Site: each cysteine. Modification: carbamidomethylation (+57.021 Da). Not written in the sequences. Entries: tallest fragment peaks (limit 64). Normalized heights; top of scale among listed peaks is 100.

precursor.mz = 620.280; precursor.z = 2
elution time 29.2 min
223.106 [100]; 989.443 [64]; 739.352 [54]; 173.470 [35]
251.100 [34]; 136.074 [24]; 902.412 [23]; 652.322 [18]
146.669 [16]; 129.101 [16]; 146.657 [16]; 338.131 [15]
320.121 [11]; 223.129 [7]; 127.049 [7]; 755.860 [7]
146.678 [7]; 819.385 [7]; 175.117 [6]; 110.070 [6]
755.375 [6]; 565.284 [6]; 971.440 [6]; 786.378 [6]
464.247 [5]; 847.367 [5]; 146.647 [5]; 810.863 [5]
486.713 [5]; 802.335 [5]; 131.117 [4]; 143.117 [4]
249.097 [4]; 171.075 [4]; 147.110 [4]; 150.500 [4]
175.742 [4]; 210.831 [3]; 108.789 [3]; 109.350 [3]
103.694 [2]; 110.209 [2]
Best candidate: SYSYSSTTSTR
Confidence: 0.99
Runners-up: none close
Modifications: none
Chemical formula: C51H78N14O22
Monoisotopic mass: 1238.5415 Da
Bond coverage: 7 of 10
Organism: Labeo rohita
Residues the ladder does not order: S1-Y2, T8-T10
Marked peaks:
136.074 immonium Y
175.117 y1
223.106 a2
251.100 b2
320.121 b3-H2O
338.131 b3
464.247 y4
486.713 y9-NH3++
565.284 y5
652.322 y6
739.352 y7
902.412 y8
971.440 y9-H2O
989.443 y9

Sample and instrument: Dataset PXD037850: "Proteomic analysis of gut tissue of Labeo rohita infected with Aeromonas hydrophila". Biological source: Labeo rohita. Conditions of this sample: material: intestine tissue; treatment: vehicle (PBS injection); time: 48 hours post infection. The proteins underwent trypsin digestion. Mass spectrometer: Orbitrap Fusion. Fragmentation method: HCD.